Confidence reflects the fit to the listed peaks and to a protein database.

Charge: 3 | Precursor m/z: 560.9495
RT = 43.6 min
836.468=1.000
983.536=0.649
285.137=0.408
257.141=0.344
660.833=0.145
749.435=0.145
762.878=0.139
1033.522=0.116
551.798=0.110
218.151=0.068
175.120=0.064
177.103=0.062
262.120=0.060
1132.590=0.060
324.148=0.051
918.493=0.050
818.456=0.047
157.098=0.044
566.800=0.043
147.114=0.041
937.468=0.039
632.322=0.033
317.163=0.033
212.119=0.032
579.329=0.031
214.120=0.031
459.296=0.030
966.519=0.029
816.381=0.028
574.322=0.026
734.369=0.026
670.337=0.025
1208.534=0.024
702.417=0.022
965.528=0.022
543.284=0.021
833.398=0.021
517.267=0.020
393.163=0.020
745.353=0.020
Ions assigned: 147.11 y1; 157.10 b2; 214.12 b3; 218.15 y2; 262.12 GFG internal; 393.16 GFGM internal; 459.30 y5; 517.27 y10++; 566.80 y11++; 574.32 y6; 632.32 y12++; 660.83 y13++; 702.42 y7; 734.37 y14++; 762.88 y15++; 918.49 y9; 1033.52 y10; 1132.59 y11
Proposed peptide: GVGFGMVDSEKDAAVAK (0.99)
Formula: C72H117N19O25S
Precursor error: +4.6 ppm
Bond coverage: 12 of 16
From protein: Calsequestrin (CASQ1, A0A8D0QQ55)
Protein positions: 103-119
Order taken from the database: G1-V2, S9-E10, A13-V15
Likely also present: HFSGLQYLR (2+, m/z 560.80): 175.12 y1; 285.14 b2; 579.33 y4; 670.34 b6; 749.44 y6; 833.40 b7; 836.47 y7; 983.54 y8

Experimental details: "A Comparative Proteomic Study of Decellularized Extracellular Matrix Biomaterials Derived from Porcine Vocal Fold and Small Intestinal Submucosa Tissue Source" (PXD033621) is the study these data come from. The sample under study is from Sus scrofa. Recorded for this sample: material: vocal fold; treatment: decellularized. The proteins had been digested by trypsin. Which instrument? Orbitrap Fusion.